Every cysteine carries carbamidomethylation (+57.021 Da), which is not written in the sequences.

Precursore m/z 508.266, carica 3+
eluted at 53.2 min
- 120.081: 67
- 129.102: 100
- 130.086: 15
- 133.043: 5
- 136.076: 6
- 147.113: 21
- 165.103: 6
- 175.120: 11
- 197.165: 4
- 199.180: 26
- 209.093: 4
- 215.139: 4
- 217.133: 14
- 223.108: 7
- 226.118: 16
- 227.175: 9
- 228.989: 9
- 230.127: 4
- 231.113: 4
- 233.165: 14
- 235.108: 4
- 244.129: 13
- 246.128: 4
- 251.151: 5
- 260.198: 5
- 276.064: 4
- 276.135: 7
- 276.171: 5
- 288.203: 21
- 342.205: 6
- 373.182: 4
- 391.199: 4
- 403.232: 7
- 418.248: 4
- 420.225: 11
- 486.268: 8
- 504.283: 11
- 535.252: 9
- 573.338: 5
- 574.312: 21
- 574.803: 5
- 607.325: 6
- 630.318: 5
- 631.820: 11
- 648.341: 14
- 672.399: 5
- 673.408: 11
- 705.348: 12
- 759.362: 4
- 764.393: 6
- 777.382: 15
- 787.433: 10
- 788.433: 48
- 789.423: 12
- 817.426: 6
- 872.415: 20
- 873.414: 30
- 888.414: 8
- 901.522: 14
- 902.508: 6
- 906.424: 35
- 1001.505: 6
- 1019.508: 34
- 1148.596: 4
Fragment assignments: [(147.113, "y1 +K"), (260.198, "y2 +I"), (420.225, "y3 +C"), (535.252, "y4 +D"), (648.341, "y5 +L"), (777.382, "y6 +E"), (906.424, "y7 +E"), (1019.508, "y8 +L"), (574.312, "y9++ +K"), (631.820, "y10++ +D"), (705.348, "y11++ +F"), (504.283, "b4"), (129.102, "y1-H2O"), (130.086, "y1-NH3"), (888.414, "y7-H2O"), (1001.505, "y8-H2O"), (486.268, "b4-H2O"), (244.129, "b4-NH3++"), (233.165, "a2"), (276.064, "DC internal"), (391.199, "FDK internal"), (120.081, "imm F"), (133.043, "imm C(cam)")]
Potential peptides:
* IFDKLEELDCIK | firm
Modified residues: only the fixed ones; Matched intensity: 53%; Backbone bonds with an ion: 11 of 11; Measured neutral mass: 1521.776 Da

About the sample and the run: The sample: organism: Metallosphaera javensis; material: whole cells; treatment: none (host monoculture). The protein sample was treated with trypsin for digestion. MS/MS on Orbitrap Exploris 480, fragmentation by HCD.